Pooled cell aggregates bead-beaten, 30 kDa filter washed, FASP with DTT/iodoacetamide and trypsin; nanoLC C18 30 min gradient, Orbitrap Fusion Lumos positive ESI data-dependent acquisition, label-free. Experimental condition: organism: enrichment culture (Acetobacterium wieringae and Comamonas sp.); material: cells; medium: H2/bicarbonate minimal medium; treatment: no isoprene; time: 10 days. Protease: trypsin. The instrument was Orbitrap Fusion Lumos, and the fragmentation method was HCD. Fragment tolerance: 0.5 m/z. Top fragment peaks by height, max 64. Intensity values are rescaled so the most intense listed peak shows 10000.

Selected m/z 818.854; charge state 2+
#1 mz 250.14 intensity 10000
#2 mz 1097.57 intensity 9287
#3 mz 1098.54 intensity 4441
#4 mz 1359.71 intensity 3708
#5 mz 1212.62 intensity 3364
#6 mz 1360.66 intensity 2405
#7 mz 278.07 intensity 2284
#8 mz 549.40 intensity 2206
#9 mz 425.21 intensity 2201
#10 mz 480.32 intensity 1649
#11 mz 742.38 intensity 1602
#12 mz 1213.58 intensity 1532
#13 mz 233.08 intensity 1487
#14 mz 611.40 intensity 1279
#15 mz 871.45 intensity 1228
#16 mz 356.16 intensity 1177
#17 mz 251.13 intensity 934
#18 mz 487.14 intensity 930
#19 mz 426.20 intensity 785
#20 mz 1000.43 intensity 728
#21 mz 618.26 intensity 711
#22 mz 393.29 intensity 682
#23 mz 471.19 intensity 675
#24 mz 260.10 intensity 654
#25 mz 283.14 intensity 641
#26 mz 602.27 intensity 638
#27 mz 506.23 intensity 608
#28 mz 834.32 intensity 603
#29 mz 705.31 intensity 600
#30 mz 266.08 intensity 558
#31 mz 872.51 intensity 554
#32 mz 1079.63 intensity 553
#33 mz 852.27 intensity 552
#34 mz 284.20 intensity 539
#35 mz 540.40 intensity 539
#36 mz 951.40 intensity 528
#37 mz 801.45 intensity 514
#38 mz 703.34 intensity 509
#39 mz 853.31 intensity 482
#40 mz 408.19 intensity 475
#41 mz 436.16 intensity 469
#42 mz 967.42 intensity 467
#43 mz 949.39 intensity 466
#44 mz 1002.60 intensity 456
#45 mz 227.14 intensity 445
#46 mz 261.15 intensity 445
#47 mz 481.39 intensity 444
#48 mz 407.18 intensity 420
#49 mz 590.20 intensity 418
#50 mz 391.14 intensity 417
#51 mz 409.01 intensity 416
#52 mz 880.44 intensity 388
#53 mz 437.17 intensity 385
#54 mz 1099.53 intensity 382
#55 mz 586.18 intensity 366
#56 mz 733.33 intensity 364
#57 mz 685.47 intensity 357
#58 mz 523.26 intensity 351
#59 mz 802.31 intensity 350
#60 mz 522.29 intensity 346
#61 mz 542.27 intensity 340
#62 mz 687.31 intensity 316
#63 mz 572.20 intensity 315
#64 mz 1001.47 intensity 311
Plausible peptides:
  NYFDPEEMMSFVK: near certain, 99%
Elemental formula: C74H105N15O23S2; Calculated monoisotopic mass: 1635.6949 Da; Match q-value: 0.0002; Observed mass: 1635.693 Da; Order not fixed by the main ion series: N1-Y2, F11-K13
Marked peaks: a2 250.14, b2-H2O 260.10, b2 278.07, y3 393.29, b3-H2O 407.18, b3-NH3 408.19, b3 425.21, b3 13C 426.20, y4 480.32, y4 13C 481.39, b4-H2O 522.29, b4-NH3 523.26, y9++ 549.40, y5 611.40, y6 742.38, y7 871.45, y7 13C 872.51, y8 1000.43, y8 13C 1001.47, y9 1097.57, y9 13C 1098.54, y10 1212.62, y10 13C 1213.58, y11 1359.71, y11 13C 1360.66